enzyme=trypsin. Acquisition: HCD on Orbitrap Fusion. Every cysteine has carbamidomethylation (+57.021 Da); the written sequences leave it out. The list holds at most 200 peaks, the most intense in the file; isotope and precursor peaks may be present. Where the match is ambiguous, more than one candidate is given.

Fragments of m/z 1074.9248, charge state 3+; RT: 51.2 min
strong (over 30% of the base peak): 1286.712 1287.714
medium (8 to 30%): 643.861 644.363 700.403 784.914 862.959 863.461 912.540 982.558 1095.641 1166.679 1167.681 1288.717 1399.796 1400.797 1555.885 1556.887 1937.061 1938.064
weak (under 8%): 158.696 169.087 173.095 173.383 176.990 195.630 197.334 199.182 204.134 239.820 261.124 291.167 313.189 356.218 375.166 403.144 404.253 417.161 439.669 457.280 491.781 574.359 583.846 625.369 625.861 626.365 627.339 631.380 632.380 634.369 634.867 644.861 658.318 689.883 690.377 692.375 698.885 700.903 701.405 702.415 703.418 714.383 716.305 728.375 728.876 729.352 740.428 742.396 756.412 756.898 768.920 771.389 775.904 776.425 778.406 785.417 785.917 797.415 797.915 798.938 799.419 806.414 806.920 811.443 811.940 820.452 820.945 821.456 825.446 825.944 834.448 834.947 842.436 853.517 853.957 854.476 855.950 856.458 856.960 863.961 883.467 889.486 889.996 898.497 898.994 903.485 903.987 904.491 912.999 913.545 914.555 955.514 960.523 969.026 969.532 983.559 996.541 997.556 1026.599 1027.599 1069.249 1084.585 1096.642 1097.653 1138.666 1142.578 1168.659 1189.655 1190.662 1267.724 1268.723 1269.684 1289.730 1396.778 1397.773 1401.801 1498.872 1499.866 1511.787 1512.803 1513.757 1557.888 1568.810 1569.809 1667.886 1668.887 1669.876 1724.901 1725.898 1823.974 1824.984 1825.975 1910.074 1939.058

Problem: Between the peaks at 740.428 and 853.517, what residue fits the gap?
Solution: The peaks are 113.089 apart, matching leucine or isoleucine (L/I) with residue mass 113.084.

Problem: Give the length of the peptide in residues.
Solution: 31 amino acid residues.

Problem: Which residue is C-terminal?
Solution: That is lysine (K).

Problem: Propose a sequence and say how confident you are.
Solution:
- IIERDLLELATEDGVGVIPYNPIAGGLLSGK 99%

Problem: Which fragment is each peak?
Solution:
1286.712,y13
1287.714,y13 13C
1399.796,y14
1288.717,y13 13C2
912.540,y10
1400.797,y14 13C
643.861,y13^2
1166.679,b10
1555.885,y16
1556.887,y16 13C
644.363,y13^2 13C
982.558,b8
1937.061,b18
1095.641,b9
1938.064,b18 13C
862.959,b16^2
700.403,y14^2
784.914,b14^2
863.461,b16^2 13C
1167.681,b10 13C
785.417,b14^2 13C
913.545,y10 13C
1823.974,b17
1824.984,b17 13C
1667.886,b15
1096.642,b9 13C
1026.599,y11
853.517,b7
983.559,b8 13C
1401.801,y14 13C2
853.957,b16-H2O^2
1939.058,b18 13C2
700.903,y14^2 13C
834.448,b15^2
631.380,y7
1267.724,b11
1268.723,b11 13C
702.415,y8
1668.887,b15 13C
1568.810,b14
863.961,b16^2 13C2
1511.787,b13
1396.778,b12
375.166,PYN internal
1557.888,y16 13C2
834.947,b15^2 13C
1725.898,b16 13C
903.485,b17-H2O^2
1569.809,b14 13C
1724.901,b16
740.428,b6
1512.803,b13 13C
1027.599,y11 13C
1289.730,y13 13C3
903.987,b17-H2O^2 13C
1498.872,y15
1189.655,y12
1499.866,y15 13C
775.904,b14-H2O^2
960.523,b18-NH3^2
644.861,y13^2 13C2
1397.773,b12 13C
1069.249,precursor-NH3^3
634.369,b11^2
1825.975,b17 13C2
689.883,b12-H2O^2
825.446,b15-H2O^2
583.846,b10^2
904.491,b17-H2O^2 13C2
1097.653,b9 13C2
627.339,b5
756.412,b13^2
969.532,y20-H2O^2
1269.684,y13-NH3
1190.662,y12 13C
785.917,b14^2 13C2
1669.876,b15 13C2
291.167,y3
701.405,y14^2 13C2
914.555,y10 13C2
634.867,b11^2 13C
403.144,TEDG internal
626.365,b11-NH3^2 13C
969.026,b18^2
356.218,b3
404.253,y4
825.944,b15-H2O^2 13C
261.124,PY internal
574.359,y6
632.380,y7 13C
698.885,b12^2
625.861,b11-NH3^2
491.781,b8^2
703.418,y8 13C
417.161,ATED internal
199.182,a2
625.369,b11-H2O^2
313.189,GVGV internal
204.134,y2